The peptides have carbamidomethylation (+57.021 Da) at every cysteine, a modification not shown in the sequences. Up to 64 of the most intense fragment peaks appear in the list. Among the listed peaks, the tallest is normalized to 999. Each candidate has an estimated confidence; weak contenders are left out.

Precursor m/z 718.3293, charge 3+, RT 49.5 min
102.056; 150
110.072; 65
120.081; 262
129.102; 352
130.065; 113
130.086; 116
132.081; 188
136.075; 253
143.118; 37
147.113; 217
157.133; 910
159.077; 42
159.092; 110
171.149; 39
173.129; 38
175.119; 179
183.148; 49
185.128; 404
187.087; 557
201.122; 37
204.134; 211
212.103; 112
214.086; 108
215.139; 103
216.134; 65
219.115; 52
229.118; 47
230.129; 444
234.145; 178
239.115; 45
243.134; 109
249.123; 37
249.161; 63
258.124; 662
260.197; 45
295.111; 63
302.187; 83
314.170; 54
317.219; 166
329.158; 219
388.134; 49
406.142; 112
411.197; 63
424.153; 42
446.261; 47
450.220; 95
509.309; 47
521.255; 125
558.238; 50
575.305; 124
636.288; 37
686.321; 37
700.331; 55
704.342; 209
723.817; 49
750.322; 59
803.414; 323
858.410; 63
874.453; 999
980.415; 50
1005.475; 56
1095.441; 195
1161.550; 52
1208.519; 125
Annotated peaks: immonium E at 102.056, immonium H at 110.072, immonium F at 120.081, y1-H2O at 129.102, y1-NH3 at 130.086, y1 at 147.113, a2 at 157.133, b2 at 185.128, y2-H2O at 216.134, y2 at 234.145, b3 at 314.170, internal EFM[Oxidation]-H2O at 406.142, internal EFM[Oxidation] at 424.153, y4 at 450.220, y5 at 521.255, y6 at 636.288, y13++ at 723.817, y7 at 750.322, y9 at 980.415, y10 at 1095.441, y11 at 1208.519
Best hit: ALEFM[Oxidation]VTHIDTENDASESK (very strong)
PTMs: oxidation on M5
Formula: C90H141N23O36S
Calculated mass: 2151.9630 Da
Precursor neutral mass: 2151.966 Da
Residues whose order the peaks leave open: A1-L2, F4-V6, T7-H8, T11-E12, S16-E17

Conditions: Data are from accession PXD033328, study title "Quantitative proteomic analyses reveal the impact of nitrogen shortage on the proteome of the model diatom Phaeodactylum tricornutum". The analysed material came from Phaeodactylum tricornutum. Sample details: strain: Pt1 CCMP2561; material: cells; time: 7 days. Protein cleavage by trypsin. Spectra from Q Exactive HF, fragmentation method HCD.